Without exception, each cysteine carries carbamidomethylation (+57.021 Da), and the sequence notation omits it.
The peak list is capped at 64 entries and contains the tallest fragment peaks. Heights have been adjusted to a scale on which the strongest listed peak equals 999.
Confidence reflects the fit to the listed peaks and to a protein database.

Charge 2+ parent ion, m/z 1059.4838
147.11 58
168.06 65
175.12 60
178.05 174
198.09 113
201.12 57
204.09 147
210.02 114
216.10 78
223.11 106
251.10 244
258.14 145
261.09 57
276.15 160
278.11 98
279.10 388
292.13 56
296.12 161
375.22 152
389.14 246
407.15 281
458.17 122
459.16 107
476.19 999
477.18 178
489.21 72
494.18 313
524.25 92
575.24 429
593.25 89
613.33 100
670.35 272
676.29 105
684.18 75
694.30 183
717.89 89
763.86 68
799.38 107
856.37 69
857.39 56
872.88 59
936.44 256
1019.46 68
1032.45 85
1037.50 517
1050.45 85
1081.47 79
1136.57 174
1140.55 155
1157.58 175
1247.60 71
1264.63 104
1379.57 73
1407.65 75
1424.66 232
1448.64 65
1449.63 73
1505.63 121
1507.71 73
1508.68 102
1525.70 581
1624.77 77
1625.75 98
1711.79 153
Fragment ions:
147.11,y1
276.15,y2
375.22,y3
613.33,y5
670.35,y6
799.38,y7
936.44,y8
1037.50,y9
1136.57,y10
1264.63,y11
1424.66,y12
1525.70,y13
1624.77,y14
1711.79,y15
279.10,b2
407.15,b3
494.18,b4
593.25,b5
694.30,b6
1081.47,b9
1505.63,b13
258.14,y2-H2O
1247.60,y11-NH3
1407.65,y12-NH3
1507.71,y13-H2O
1508.68,y13-NH3
261.09,b2-H2O
389.14,b3-H2O
575.24,b5-H2O
676.29,b6-H2O
251.10,a2
198.09,internal-QS-H2O
201.12,internal-VT
216.10,internal-QS
292.13,internal-YQ
489.21,internal-VTCQ
Leading candidate: (+27.99)-SYQSVTCQVTHEGHTVEK
Assignment confidence: favoured
Could also be: S(+27.99)YQSVTCQVTHEGHTVEK (outside chance)
Precursor neutral mass: 2116.953 Da

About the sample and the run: Source organism: Mus musculus. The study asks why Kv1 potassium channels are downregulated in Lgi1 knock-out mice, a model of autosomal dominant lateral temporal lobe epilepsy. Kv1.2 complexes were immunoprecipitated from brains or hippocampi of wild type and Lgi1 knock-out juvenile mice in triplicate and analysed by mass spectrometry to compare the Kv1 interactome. Recorded for this sample: extract: anti-Kv1.2 immunoprecipitate (CHAPS-solubilised). Cleaved with trypsin. Recorded on Q Exactive.